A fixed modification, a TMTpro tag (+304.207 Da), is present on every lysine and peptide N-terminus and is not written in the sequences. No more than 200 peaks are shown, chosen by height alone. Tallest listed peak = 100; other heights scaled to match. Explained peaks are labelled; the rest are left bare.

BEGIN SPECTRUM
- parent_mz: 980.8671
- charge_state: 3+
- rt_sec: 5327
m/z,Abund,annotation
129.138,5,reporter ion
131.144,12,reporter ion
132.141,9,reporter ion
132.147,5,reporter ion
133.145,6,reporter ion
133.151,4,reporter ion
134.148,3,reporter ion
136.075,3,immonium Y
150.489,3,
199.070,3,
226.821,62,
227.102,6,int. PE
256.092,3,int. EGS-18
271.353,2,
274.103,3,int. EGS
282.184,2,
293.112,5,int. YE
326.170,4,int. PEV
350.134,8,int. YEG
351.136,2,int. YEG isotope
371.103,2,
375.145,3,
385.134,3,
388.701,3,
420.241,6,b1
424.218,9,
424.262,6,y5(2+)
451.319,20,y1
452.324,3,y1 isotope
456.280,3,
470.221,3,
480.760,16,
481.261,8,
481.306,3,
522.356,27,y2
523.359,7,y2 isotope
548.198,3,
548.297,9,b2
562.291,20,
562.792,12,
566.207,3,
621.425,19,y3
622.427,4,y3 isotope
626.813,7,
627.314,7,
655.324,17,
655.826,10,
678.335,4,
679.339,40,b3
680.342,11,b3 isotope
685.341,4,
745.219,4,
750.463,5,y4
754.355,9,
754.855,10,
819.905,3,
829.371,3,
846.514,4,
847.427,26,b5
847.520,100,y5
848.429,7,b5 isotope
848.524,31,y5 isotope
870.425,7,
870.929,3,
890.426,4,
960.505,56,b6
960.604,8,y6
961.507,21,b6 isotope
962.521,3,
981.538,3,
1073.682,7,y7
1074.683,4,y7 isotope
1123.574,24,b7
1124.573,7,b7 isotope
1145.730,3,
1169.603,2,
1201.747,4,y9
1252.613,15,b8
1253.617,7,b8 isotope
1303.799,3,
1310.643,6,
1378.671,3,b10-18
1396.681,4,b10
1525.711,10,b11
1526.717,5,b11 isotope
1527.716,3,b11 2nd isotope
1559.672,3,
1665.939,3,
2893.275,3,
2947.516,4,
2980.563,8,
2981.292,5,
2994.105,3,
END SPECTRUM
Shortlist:
  DQMPALYEGSEITGALLPEVAK (confident)
Modified residues: only the fixed ones; Theoretical neutral mass: 2939.5811 Da; Error: -0.6 ppm; Explained intensity: 65%; Bond coverage: 17 of 21; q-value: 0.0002; Order not fixed by the main ion series: P4-A5, G9-S10, I12-T13, G14-A15

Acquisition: Enzymatic digestion was performed using trypsin. Data acquired on Orbitrap Fusion Lumos.